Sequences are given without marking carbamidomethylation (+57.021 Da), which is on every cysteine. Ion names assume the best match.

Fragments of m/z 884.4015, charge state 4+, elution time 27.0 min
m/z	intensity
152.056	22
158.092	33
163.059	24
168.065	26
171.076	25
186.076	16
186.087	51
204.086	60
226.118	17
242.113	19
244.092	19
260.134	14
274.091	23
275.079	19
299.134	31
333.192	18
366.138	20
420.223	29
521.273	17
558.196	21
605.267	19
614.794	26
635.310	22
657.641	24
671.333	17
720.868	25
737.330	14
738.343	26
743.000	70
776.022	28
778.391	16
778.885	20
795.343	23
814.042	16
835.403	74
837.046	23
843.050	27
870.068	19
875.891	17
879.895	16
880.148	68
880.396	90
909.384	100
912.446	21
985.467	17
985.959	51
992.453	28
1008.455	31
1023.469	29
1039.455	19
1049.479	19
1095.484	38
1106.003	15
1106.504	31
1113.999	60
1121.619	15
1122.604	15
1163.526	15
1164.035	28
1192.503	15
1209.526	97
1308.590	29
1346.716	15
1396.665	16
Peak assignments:
158.092	a2
186.087	b2
226.118	int(QP)
244.092	int(NE)
275.079	int(CN)
333.192	y2
420.223	y3
521.273	y4
558.196	int(PGCNE)
605.267	y10++
614.794	b12++
635.310	y5
671.333	b13++
720.868	b14++
743.000	b21+++
776.022	b22+++
795.343	y6
814.042	b23+++
835.403	b16++
843.050	b24+++
879.895	precursor-H2O++++
880.148	precursor-NH3++++
880.396	precursor-NH3++++ 13C
909.384	y7
912.446	b18++
992.453	b19++
1008.455	y8
1049.479	b20++
1095.484	y9
1113.999	b21++
1163.526	b22++
1164.035	b22++ 13C
1192.503	y10-NH3
1209.526	y10
1308.590	y11
Peptide: NAGQPLHASSHQLVDNPGCNEVNSVNCNTSWK
Probability correct: 99%
PTMs: only the fixed ones
Molecular formula: C145H224N48O52S2
Theoretical neutral mass: 3533.5801 Da
Backbone bonds with an ion: 18 of 31
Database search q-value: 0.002
Order not fixed by the main ion series: N1-A2, G3-Q12, D15-N16, P17-G18, W31-K32

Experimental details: The peptides come from proteins digested with trypsin. Fragmentation mode: HCD.